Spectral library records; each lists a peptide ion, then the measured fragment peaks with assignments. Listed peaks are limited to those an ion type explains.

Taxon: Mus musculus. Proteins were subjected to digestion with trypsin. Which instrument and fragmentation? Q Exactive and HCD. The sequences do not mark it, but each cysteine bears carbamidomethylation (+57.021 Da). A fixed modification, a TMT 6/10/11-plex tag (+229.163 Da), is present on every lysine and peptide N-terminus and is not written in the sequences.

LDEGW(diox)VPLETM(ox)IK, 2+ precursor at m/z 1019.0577
230.170	100	tag ion
315.260	14	a(1)+
340.187	5	int. PLE
343.254	18	b(1)+
359.250	2	y(1)-NH3+
376.276	41	y(1)+
441.236	2	int. PLET
458.281	42	b(2)+
489.360	13	y(2)+
520.169	2	int. DEGW(diox)
559.328	5	a(3)+
572.397	11	y(3)-CH4SO+
587.324	12	b(3)+
644.343	4	b(4)+
673.445	11	y(4)-CH4SO+
737.438	2	y(4)+
802.487	4	y(5)-CH4SO+
834.419	13	a(5)+
862.415	37	b(5)+
915.571	1	y(6)-CH4SO+
933.488	15	a(6)+
961.483	20	b(6)+
987.054	16	parent-CH4SO++
987.555	26	parent-CH4SO++ M+1
1012.625	23	y(7)-CH4SO+
1076.621	2	y(7)+
1077.627	2	y(7)+ M+1
1111.692	2	y(8)-CH4SO+
1171.619	4	b(8)+
1300.665	3	b(9)+
1515.826	2	y(11)-CH4SO+
1516.824	2	y(11)-CH4SO+ M+1
Probability: 0.90

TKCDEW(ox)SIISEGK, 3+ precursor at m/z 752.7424
173.129	3	int. SI-CO
201.124	2	int. SI
230.170	80	tag ion
303.223	2	a(1)+
331.217	5	b(1)+
344.741	5	b(2)++
376.276	25	y(1)+
424.757	2	b(3)++
433.297	65	y(2)+
482.270	100	b(4)++
544.328	6	y(3)-H2O+
546.792	29	b(5)++
562.341	16	y(3)+
631.364	2	y(4)-H2O+
638.826	2	b(6)-H2O++
647.828	30	b(6)++
649.372	60	y(4)+
682.339	29	b(7)-H2O++
688.474	2	b(2)+
691.345	38	b(7)++
738.880	5	b(8)-H2O++
739.381	8	b(8)-NH3++
747.883	10	b(8)++
762.456	32	y(5)+
804.430	2	b(9)++
875.541	7	y(6)+
962.577	9	y(7)+
963.524	14	b(4)+
1293.694	2	y(9)+
1294.654	2	b(6)+
Probability: 0.90

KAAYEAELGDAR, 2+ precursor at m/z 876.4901
112.087	3	imm. R-NH3
136.076	1	imm. Y
157.109	2	y(1)-H2O+
158.093	8	y(1)-NH3+
175.119	17	y(1)+
229.130	6	y(2)-NH3+
230.170	27	tag ion
246.156	100	y(2)+
344.158	1	y(3)-NH3+
531.289	12	y(5)+
546.827	5	b(6)++
559.433	5	a(1)+
587.429	14	b(1)+
611.345	11	b(7)++
630.472	3	a(2)+
658.465	7	b(2)+
667.888	3	b(8)++
668.391	3	b(8)++ M+1
729.500	5	b(3)+
731.368	6	y(7)+
744.908	2	b(10)-H2O++
753.911	4	b(10)++
860.410	1	y(8)+
864.569	1	a(4)+
867.483	1	parent-H2O++
892.565	3	b(4)+
993.616	1	a(5)+
1021.612	10	b(5)+
1092.647	4	b(6)+
1094.505	2	y(10)+
1165.548	5	y(11)+
1221.689	5	b(7)+
1506.819	11	b(10)+
Probability: 0.99

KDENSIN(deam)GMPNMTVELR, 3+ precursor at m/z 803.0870
104.053	7	imm. M
112.087	6	imm. R-NH3
158.093	14	y(1)-NH3+
175.119	55	y(1)+
201.124	7	int. SI
212.103	35	int. PN
230.170	87	tag ion
271.177	9	y(2)-NH3+
288.203	74	y(2)+
294.217	6	b(1)++
343.143	12	int. MPN
351.731	98	b(2)++
416.253	29	b(3)++
417.245	6	y(3)+
444.192	6	int. PNMT
473.274	44	b(4)++
480.252	6	y(8)++
507.785	34	b(5)-H2O++
516.314	6	y(4)+
516.791	64	b(5)++
564.327	14	b(6)-H2O++
573.332	17	b(6)++
587.428	7	b(1)+
617.363	11	y(5)+
621.839	7	b(7)-H2O++
622.335	10	b(7)-NH3++
630.846	100	b(7)++
659.356	43	b(8)++
702.457	11	b(2)+
724.876	23	b(9)++
748.401	12	y(6)+
830.425	12	b(11)++
862.446	9	y(7)+
945.542	7	b(4)+
959.498	48	y(8)+
1014.560	5	b(5)-H2O+
1032.574	9	b(5)+
1147.561	58	y(10)+
1245.570	5	y(11)-NH3+
1262.586	20	y(11)+
1289.703	5	a(8)+
1317.708	6	b(8)+
Probability: 0.99

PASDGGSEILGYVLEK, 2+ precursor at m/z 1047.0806
136.076	9	imm. Y
193.097	1	int. GY-CO
221.092	1	int. GY
230.170	100	tag ion
320.160	2	int. GYV
327.222	2	b(1)+
334.176	1	int. LGY
359.249	2	y(1)-NH3+
370.265	13	a(2)+
376.276	51	y(1)+
398.260	17	b(2)+
433.245	1	int. LGYV
457.297	5	a(3)+
467.282	2	b(3)-H2O+
485.292	11	b(3)+
487.308	4	y(2)-H2O+
505.319	22	y(2)+
582.310	2	b(4)-H2O+
600.319	52	b(4)+
618.403	25	y(3)+
657.341	5	b(5)+
686.365	2	a(6)+
714.360	6	b(6)+
717.471	10	y(4)+
773.399	3	a(7)+
783.384	2	b(7)-H2O+
801.394	7	b(7)+
880.533	5	y(5)+
902.442	6	a(8)+
912.425	3	b(8)-H2O+
930.437	31	b(8)+
937.556	14	y(6)+
1015.528	2	a(9)+
1025.511	1	b(9)-H2O+
1038.079	2	parent-H2O++
1038.577	3	parent-H2O++ M+1
1043.521	15	b(9)+
1050.639	7	y(7)+
1128.609	1	a(10)+
1156.606	6	b(10)+
1163.722	2	y(8)+
1213.627	7	b(11)+
1348.697	2	a(12)+
1376.688	5	b(12)+
1475.754	3	b(13)+
1476.760	3	b(13)+ M+1
1493.839	5	y(12)+
1494.844	6	y(12)+ M+1
1717.883	1	b(15)+
1718.881	2	b(15)+ M+1
Probability: 0.99